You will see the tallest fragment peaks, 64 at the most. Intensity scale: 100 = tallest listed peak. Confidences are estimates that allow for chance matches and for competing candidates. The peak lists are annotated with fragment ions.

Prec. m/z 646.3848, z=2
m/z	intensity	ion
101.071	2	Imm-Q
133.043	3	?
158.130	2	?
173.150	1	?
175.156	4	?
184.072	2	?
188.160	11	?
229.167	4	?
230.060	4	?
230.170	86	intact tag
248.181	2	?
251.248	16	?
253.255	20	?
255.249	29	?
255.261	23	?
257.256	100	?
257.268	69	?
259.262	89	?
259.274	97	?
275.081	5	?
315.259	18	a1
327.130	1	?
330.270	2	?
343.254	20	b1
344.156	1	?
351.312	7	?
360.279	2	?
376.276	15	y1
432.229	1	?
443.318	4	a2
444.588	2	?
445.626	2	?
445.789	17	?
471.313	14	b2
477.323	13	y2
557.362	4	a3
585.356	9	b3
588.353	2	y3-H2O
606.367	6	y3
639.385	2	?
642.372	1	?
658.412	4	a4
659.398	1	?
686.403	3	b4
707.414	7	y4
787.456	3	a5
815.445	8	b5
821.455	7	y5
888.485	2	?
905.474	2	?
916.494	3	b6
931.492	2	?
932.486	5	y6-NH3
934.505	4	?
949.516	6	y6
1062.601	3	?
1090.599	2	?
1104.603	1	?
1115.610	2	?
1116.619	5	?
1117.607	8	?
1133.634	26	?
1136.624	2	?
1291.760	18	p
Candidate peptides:
1. (+229.16)-LQNTQ(+0.98)TK(+229.16) [secure]
Formula: C50[13C]8H100N12[15N]2O18; Precursor error: +0.1 ppm; Explained intensity: 31%; Cleavages seen: 6 of 6; Precursor neutral mass: 1290.755 Da; Residues whose order the peaks leave open: none

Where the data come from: Sample organism: Mytilus galloprovincialis. Conditions of this sample: material: oocytes; multiplexed conditions: seawater control, DMSO 1.5 M, ethylene glycol 1.5 M, each cryoprotectant with flash freezing or monitored slow freezing; fraction: 4. Proteins were cut into peptides with trypsin. Data were collected on LTQ Orbitrap Elite.